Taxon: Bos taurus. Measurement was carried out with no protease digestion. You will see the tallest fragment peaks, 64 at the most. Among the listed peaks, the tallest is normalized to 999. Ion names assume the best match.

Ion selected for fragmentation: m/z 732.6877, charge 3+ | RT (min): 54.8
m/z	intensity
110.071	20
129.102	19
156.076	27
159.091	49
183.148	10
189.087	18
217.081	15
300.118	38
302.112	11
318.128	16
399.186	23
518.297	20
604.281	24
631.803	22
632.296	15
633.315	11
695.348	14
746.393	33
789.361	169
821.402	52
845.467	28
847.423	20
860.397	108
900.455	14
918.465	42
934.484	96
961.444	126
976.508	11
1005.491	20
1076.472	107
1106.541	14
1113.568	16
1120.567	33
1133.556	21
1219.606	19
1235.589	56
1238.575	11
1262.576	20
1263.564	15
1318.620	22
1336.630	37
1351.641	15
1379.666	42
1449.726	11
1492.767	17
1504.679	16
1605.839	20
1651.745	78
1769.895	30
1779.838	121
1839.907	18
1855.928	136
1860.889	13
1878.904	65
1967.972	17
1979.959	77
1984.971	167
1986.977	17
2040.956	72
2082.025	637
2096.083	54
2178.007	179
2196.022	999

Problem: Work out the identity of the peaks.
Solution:
ion	m/z
y1	156.076
y4	604.281
y6	789.361
y7	860.397
y8	961.444
y9	1076.472
y12	1504.679
y13	1651.745
y14	1779.838
y15	1878.904
y16	1979.959
b2	217.081
b3	318.128
b7	821.402
b8	934.484
b9	1120.567
b10	1235.589
b11	1336.630
b17	2040.956
b3-18	300.118
b4-18	399.186
b11-18	1318.620
a2	189.087
precursor	2196.022
KFEI internal	518.297
immonium H	110.071
immonium W	159.091

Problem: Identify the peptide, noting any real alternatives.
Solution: DTTVKFEIWDTAGQERYH
Conf.: almost certain, 99%

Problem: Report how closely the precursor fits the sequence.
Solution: The m/z should be 732.6834 in theory, so the error is +5.9 ppm.